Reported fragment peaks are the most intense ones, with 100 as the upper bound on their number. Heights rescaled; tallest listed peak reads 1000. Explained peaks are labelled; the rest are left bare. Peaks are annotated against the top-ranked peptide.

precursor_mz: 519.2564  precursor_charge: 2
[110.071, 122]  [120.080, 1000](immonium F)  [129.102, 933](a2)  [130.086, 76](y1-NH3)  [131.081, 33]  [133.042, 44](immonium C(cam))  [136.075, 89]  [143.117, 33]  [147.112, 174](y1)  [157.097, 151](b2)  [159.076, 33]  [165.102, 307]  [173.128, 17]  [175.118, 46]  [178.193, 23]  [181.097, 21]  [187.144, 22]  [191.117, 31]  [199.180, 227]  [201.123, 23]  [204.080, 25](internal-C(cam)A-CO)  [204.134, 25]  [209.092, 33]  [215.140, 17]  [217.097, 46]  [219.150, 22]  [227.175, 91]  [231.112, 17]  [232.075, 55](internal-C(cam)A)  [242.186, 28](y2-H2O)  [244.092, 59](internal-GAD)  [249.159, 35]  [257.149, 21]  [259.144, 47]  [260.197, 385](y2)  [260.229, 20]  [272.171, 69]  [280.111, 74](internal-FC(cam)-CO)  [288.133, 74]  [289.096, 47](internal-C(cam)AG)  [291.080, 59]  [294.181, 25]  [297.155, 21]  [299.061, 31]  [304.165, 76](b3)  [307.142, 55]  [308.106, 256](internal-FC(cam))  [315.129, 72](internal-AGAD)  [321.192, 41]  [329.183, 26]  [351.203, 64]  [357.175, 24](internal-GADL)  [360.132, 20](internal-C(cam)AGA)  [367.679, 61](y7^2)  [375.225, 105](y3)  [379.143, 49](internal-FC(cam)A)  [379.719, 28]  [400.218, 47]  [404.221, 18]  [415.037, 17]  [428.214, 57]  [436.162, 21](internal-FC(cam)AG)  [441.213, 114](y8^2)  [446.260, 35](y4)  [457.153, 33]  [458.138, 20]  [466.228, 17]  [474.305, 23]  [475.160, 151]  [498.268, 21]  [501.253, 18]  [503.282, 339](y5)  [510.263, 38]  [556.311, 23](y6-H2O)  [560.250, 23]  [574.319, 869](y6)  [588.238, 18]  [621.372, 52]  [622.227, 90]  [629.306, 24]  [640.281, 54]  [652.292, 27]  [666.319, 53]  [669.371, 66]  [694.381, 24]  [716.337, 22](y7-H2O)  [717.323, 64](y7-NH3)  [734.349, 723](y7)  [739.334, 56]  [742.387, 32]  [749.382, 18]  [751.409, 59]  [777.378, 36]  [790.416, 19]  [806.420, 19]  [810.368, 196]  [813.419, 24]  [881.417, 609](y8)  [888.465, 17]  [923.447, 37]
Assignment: GVFC(cam)AGADLK [99%]
Mods: carbamidomethylation on C4
Formula: C45H72N12O14S
Calculated monoisotopic mass: 1036.5012 Da
Intensity explained: 66%
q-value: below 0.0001
Protein match: Enoyl-CoA hydratase domain-containing protein 2, mitochondrial (ECHDC2, Q86YB7)
Species: Homo sapiens

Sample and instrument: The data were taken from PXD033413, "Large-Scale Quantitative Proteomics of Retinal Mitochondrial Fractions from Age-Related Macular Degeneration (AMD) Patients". Derived from Homo sapiens. The sample: material: retinal pigment epithelium, organelle-enriched fraction; clinical group: no AMD (Minnesota Grading System stage 1). The digestion used trypsin. The mass spectrometer was Orbitrap Fusion Lumos.